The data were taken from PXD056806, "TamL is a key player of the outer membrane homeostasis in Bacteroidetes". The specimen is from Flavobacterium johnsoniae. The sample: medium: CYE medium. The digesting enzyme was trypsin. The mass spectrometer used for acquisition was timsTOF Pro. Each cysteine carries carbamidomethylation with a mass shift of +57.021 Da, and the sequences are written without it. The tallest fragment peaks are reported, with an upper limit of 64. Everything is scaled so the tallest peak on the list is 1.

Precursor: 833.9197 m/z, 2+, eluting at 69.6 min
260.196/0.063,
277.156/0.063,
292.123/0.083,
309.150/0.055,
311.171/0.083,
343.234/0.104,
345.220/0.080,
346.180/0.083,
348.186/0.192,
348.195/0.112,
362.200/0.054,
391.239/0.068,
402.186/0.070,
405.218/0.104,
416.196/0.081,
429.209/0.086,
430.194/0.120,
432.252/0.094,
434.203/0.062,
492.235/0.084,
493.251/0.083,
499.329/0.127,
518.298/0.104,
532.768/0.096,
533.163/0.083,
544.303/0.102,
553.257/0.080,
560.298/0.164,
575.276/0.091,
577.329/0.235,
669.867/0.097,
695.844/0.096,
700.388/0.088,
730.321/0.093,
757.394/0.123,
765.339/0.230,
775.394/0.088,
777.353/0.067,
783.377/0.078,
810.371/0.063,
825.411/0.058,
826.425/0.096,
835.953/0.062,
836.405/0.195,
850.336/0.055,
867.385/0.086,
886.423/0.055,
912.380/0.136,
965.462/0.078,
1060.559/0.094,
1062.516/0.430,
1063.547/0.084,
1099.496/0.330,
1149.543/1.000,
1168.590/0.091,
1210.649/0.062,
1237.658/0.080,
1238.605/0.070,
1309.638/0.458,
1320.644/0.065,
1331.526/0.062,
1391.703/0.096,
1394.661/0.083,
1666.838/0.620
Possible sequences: {"LYAGLSPVTFTSADN(-nh3)K": 0.70}
Marked peaks: 430.194 y4, 765.339 y7, 965.462 y9, 1062.516 y10, 1149.543 y11, 575.276 y11(2+), 695.844 y14(2+), 277.156 b2, 348.195 b3, 405.218 b4, 518.298 b5, 1237.658 b12, 825.411 precursor-NH3(2+), 1666.838 precursor